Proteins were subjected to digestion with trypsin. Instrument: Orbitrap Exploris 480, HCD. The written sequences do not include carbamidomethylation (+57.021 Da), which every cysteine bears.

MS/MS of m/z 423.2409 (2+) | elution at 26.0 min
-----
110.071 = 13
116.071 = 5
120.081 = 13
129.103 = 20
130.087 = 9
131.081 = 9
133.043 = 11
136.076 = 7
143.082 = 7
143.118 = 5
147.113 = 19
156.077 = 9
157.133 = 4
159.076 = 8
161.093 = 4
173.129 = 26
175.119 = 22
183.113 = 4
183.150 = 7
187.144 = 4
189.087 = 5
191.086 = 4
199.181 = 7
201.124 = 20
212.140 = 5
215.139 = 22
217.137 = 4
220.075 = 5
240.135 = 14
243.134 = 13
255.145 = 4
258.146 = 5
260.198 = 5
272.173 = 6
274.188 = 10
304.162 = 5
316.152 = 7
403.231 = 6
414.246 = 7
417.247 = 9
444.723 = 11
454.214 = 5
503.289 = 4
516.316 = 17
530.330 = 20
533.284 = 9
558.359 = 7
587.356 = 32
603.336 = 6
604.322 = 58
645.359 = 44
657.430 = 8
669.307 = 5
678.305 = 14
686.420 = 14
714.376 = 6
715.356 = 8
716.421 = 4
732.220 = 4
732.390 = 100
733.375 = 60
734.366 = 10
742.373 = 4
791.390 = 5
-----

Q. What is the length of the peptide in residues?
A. Residue count: 7.

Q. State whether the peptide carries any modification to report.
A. None.

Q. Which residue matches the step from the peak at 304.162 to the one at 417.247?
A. The interval measures 113.085 and matches leucine or isoleucine (L/I), residue mass 113.084.

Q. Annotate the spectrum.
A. 175.119 is y1 +R | 304.162 is y2 +E | 417.247 is y3 +I | 530.330 is y4 +L | 645.359 is y5 +D | 732.390 is y6 +S | 201.124 is b2 +IS | 316.152 is b3 +D | 714.376 is y6-H2O | 183.113 is b2-H2O | 173.129 is a2

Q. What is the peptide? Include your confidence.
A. ISDLIER
ID confidence: firm
Alternatives: n/a